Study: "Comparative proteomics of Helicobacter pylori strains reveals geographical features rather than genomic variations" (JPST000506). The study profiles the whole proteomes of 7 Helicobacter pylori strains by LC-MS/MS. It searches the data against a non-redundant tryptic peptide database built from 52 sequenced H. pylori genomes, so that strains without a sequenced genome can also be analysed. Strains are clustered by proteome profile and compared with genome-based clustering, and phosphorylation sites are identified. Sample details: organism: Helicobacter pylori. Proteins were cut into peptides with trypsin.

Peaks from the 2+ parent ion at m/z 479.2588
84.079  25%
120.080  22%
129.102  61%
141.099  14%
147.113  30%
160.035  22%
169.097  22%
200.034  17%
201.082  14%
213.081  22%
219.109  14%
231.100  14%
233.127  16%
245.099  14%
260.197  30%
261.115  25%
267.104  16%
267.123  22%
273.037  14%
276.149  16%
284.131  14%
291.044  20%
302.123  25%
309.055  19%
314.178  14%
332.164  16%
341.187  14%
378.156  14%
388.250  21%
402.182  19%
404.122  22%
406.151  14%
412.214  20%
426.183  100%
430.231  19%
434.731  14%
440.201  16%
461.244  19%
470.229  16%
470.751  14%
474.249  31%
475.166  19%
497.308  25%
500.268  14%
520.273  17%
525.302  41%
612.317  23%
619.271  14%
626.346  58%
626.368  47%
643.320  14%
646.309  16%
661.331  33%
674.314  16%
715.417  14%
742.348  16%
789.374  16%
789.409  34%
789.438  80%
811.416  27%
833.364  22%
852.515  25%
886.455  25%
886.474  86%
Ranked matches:
- APYTHLQK | 0.95
Molecular formula: C44H68N12O12 | Error: -5.1 ppm | Cleavages seen: 5 of 7 | Order not fixed by the main ion series: T4-H5, L6-Q7
Fragment ions:
129.102  y(1)-H2O
147.113  y(1)
169.097  b(2)
332.164  b(3)
388.250  y(3)
434.731  y(7)-H2O++
470.751  prec-NH3++
612.317  internal-PYTHL
626.368  y(5)
789.438  y(6)
811.416  b(7)
886.474  y(7)